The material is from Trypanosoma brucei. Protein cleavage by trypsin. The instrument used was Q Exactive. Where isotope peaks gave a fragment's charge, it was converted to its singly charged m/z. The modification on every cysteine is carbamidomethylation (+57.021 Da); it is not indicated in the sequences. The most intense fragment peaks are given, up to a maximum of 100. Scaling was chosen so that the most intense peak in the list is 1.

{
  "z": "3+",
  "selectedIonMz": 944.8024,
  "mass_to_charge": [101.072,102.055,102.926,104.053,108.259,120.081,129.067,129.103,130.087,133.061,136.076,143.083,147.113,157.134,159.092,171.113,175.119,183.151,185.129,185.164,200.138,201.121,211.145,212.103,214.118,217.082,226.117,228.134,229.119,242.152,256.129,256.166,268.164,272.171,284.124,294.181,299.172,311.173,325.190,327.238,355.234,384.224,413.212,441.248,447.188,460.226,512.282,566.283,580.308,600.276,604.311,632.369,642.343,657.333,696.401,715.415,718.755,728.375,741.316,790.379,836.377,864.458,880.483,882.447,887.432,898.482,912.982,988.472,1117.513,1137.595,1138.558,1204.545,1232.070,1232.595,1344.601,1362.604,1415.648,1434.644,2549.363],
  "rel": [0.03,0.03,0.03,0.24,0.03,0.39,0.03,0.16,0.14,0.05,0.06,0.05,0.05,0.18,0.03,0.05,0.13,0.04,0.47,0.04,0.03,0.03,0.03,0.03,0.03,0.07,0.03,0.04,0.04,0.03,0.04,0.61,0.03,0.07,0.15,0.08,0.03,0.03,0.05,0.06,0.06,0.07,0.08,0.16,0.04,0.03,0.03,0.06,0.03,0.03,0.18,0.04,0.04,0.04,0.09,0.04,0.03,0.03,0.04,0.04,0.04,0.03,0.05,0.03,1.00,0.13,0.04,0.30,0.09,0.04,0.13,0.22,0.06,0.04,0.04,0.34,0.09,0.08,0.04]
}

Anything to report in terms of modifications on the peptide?
Modifications to report: none.

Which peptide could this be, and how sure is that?
1. ALAVGANVAMLGSMIAGTSETPGEYFFK: 99%

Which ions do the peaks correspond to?
887.43 (y7) | 256.17 (b3) | 185.13 (b2) | 120.08 (immonium F) | 1362.60 (y12) | 988.47 (y8) | 104.05 (immonium M) | 1204.55 (y10) | 604.31 (y4) | 157.13 (a2) | 129.10 (y1-H2O) | 441.25 (y3) | 284.12 (internal PGE) | 130.09 (y1-NH3) | 898.48 (b10) | 696.40 (b8) | 1415.65 (y13-H2O) | 1117.51 (y9) | 294.18 (y2) | 217.08 (internal SE) | 136.08 (immonium Y) | 355.23 (b4) | 327.24 (a4) | 147.11 (y1) | 171.11 (internal AV) | 880.48 (b10-H2O) | 256.13 (internal TPG) | 447.19 (internal PGEY) | 228.13 (internal AVG) | 790.38 (y6) | 1344.60 (y12-H2O) | 1137.60 (b13-H2O) | 299.17 (internal AVGA) | 242.15 (internal IAG) | 214.12 (internal NV) | 580.31 (b7-NH3) | 102.06 (immonium E) | 129.07 (internal GA) | 101.07 (internal GA-CO)

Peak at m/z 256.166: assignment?
That's b3 at m/z 256.166, in other words the first 3 residues (ALA), charge 1+.